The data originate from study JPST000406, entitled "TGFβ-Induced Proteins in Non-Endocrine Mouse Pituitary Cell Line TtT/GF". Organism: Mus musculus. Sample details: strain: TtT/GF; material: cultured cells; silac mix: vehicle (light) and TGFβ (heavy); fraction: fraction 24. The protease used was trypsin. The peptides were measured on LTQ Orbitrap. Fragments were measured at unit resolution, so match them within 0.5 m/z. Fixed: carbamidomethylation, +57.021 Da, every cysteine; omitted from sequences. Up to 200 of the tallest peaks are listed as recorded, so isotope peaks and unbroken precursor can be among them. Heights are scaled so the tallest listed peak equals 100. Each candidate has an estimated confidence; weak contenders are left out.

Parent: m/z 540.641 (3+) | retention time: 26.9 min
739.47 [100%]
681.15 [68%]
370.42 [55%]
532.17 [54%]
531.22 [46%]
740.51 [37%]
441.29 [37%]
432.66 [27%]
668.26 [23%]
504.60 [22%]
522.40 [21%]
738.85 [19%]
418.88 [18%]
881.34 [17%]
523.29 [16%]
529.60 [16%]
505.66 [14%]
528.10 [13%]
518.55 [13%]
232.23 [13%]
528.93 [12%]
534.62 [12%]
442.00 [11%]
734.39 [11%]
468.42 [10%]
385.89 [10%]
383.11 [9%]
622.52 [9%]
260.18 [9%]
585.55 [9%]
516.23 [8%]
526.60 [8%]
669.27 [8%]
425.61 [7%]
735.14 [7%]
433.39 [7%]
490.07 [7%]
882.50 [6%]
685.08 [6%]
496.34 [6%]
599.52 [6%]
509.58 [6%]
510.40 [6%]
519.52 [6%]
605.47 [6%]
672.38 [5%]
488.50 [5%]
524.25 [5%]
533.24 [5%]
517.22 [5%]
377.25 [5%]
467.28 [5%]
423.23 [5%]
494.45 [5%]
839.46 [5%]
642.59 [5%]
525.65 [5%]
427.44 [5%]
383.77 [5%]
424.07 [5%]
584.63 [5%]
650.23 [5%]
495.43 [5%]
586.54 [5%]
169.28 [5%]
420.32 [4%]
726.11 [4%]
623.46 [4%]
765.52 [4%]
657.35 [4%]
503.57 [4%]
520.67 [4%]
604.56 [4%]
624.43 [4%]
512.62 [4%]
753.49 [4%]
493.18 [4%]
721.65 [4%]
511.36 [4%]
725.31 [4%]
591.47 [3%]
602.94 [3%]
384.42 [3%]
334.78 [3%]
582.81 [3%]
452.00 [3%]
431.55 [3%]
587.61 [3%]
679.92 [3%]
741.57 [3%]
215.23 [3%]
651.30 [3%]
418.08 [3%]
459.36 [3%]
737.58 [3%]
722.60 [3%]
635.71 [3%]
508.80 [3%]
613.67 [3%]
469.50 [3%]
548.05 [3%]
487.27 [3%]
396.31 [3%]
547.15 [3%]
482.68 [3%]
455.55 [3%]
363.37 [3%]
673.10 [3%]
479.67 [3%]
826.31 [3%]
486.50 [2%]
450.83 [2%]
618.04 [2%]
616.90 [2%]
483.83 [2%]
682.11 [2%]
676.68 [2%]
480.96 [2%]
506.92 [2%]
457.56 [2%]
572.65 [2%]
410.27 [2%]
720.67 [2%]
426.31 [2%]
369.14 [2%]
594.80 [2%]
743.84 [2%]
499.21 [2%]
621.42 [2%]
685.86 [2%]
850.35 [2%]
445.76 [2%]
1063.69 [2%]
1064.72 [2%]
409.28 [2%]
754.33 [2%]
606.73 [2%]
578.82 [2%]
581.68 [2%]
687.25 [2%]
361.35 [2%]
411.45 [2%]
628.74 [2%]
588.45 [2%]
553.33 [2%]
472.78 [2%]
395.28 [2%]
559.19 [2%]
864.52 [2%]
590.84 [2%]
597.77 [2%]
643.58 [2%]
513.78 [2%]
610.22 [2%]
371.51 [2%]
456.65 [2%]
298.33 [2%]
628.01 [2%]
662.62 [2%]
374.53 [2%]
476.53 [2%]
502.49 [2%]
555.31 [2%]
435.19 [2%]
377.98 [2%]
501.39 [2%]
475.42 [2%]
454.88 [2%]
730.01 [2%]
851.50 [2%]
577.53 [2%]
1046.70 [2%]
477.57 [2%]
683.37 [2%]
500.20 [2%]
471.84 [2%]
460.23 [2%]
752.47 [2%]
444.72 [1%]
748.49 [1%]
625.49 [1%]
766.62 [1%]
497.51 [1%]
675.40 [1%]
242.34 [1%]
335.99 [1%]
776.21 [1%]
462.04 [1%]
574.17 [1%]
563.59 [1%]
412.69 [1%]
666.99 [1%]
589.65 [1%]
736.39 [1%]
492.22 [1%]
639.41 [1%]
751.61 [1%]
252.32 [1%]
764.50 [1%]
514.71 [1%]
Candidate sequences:
1. CVYK[+6.0201]PVQPGPHVVK[+6.0201] (99%)
Formula: C62[13C]12H118N20O18S
Theoretical neutral mass: 1618.9056 Da
Species: Mus musculus
Matched peaks:
y7	739.47
y12²⁺	681.15
y7²⁺	370.42
y10²⁺	532.17
y7 isotope	740.51
b7²⁺	441.29
b7	881.34
b9²⁺	518.55
a2	232.23
precursor-H2O³⁺	534.62
b13²⁺	734.39
b2	260.18
y5	585.55
b7 isotope	882.50
b3	423.23
b6	753.49
y10	1063.69
b6 isotope	754.33